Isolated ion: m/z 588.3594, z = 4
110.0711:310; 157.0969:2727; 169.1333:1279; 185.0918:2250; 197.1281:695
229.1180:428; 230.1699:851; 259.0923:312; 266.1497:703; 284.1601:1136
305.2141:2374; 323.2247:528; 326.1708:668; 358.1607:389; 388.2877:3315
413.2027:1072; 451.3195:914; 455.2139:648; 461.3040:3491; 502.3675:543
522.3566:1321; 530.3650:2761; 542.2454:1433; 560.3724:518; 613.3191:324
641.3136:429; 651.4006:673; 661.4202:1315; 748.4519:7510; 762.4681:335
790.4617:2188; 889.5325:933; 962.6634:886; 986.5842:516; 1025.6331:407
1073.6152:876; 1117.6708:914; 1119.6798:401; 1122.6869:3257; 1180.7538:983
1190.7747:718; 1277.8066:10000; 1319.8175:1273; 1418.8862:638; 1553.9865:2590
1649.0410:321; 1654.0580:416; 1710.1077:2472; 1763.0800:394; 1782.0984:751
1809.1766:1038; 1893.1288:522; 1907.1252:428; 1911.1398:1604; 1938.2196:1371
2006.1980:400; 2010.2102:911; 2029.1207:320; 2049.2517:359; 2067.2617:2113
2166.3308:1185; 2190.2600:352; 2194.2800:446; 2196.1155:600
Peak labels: 451.3195 is y1 +K(tmtpro); 522.3566 is y2 +A; 651.4006 is y3 +E; 748.4519 is y4 +P; 1180.7538 is y5 +K(tmtpro); 1277.8066 is y6 +P; 1710.1077 is y7 +K(tmtpro); 1809.1766 is y8 +V; 1938.2196 is y9 +E; 2067.2617 is y10 +E; 2166.3308 is y11 +V; 185.0918 is b2 +SP; 284.1601 is b3 +V; 413.2027 is b4 +E; 542.2454 is b5 +E; 641.3136 is b6 +V; 1073.6152 is b7 +K(tmtpro); 2049.2517 is y10-H2O; 266.1497 is b3-H2O; 157.0969 is a2; 613.3191 is a6; 169.1333 is internal PV-CO; 197.1281 is internal PV; 229.1180 is internal VE; 259.0923 is internal EE; 326.1708 is internal PVE; 358.1607 is internal VEE; 455.2139 is internal PVEE; 502.3675 is internal K(tmtpro)P-CO; 530.3650 is internal K(tmtpro)P; 661.4202 is internal EVK(tmtpro); 790.4617 is internal EEVK(tmtpro); 962.6634 is internal K(tmtpro)PK(tmtpro); 986.5842 is internal PVEEVK(tmtpro); 305.2141 is cleaved tag
Best match: SPVEEVK(tmtpro)PK(tmtpro)PEAK(tmtpro) (confident)
Mods: a TMTpro tag on K7, a TMTpro tag on K9 and a TMTpro tag on K13 | Elemental formula: C88[13C]21H183N19[15N]6O30 | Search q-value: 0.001 | Precursor neutral mass: 2349.408 Da | Order not shown by the fragments: S1-P2

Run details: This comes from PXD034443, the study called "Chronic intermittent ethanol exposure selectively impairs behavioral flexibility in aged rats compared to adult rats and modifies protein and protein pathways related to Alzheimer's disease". Derived from Rattus norvegicus. The sample: material: hippocampus; time: young adult (8 weeks old at start); tmt mix: ethanol gavage and water gavage rats; fraction: 24. Proteins were proteolysed with trypsin. The instrument in this experiment was Q Exactive HF.